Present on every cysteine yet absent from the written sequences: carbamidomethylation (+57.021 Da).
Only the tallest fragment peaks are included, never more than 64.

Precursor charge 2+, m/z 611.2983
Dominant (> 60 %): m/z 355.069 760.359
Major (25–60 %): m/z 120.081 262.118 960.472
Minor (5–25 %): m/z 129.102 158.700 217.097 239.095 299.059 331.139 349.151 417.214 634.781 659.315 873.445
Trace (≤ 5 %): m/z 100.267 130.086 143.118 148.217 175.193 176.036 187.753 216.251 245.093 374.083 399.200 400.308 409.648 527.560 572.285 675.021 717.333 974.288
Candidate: FNSITSAYYR (prob. 99%)
Mods: none | Calculated mass: 1220.5826 Da | Precursor error: -0.4 ppm | Bond coverage: 5 of 9 | Protein: Ras-related protein Rab-12 (RAB12, Q6IQ22) | Position in protein: 104-113 | Species: Homo sapiens | Order not shown by the fragments: F1-N2, A7-R10
Peak identities:
760.359 y6
120.081 immonium F
960.472 y8
262.118 b2
659.315 y5
873.445 y7
349.151 b3
331.139 b3-H2O
572.285 y4
245.093 b2-NH3

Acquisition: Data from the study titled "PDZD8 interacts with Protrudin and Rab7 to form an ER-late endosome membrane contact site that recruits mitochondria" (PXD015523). Derived from Homo sapiens. DSP-crosslinked HCT116 lysates; antibody pull-down on protein G magnetic beads, on-column trypsin digestion, C18 StageTips; 50 cm PepMap column, 140 min gradient, Q Exactive Plus, data-dependent top-10 HCD; MaxQuant/Andromeda peak lists. Sample conditions: strain: HCT116; material: cells; treatment: DSP crosslinking; extract: immunoprecipitation, on-bead tryptic digest. The proteins were cleaved with trypsin. Spectra from Q Exactive Plus. Charge deconvolution was applied to those fragments whose charge was readable.